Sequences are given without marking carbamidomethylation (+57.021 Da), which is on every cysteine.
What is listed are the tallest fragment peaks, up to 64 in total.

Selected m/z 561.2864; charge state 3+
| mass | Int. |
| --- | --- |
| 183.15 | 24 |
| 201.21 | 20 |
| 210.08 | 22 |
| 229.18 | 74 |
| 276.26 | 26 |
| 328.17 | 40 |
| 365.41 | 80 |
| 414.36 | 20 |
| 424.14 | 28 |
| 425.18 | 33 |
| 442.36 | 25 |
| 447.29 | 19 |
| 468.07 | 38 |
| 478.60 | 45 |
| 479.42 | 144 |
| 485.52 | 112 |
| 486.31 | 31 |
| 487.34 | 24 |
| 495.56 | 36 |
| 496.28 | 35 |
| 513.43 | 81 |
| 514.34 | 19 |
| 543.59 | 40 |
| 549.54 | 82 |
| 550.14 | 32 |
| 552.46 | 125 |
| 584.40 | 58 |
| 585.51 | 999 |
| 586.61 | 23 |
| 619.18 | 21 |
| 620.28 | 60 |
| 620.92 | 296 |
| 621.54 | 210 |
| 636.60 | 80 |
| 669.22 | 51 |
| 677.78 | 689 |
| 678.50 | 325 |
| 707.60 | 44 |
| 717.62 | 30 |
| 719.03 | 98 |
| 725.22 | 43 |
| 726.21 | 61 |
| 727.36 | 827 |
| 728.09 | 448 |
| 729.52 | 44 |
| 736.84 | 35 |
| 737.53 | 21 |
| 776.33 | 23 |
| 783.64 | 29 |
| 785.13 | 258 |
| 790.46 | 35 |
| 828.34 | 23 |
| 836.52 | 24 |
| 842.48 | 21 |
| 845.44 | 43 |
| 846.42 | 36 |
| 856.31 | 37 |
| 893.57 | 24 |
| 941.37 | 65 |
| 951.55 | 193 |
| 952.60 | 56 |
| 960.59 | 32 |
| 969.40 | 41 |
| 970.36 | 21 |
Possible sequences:
1. LDVNAPDIDVHGPEGK[+6.0201], 0.99
PTMs: a heavy SILAC label on K16; Calculated mass: 1680.8414 Da; Precursor error: -2.4 ppm; Explained intensity: 57%; Bond coverage: 8 of 15; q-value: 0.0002; From protein: AHNAK nucleoprotein (Ahnak, E9Q616); Taxon: Mus musculus; Observed mass: 1680.837 Da
Fragment matches:
201.21	a2
210.08	y2
229.18	b2
328.17	b3
425.18	b4-NH3
442.36	b4
479.42	y9^2+
485.52	y14^3+
496.28	b5-NH3
513.43	b5
514.34	b5 isotope
585.51	y11^2+
620.92	y12^2+
677.78	y13^2+
725.22	b7
727.36	y14^2+
729.52	y7
736.84	b14^2+
785.13	y15^2+

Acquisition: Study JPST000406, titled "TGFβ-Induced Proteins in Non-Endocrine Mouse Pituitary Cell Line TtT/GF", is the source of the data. The specimen is from Mus musculus. TtT/GF cells SILAC-labelled (light Arg/Lys vs 13C6 Arg/Lys); vehicle (light) mixed with TGFβ or SB431542 (heavy) samples; proteins fractionated into about 24 fractions; LC-MS/MS on LTQ Orbitrap. The sample: strain: TtT/GF; material: cultured cells; silac mix: vehicle (light) and TGFβ (heavy); fraction: fraction 2. enzyme=trypsin. Instrument = LTQ Orbitrap. Expect fragment mass errors of up to 0.5 m/z.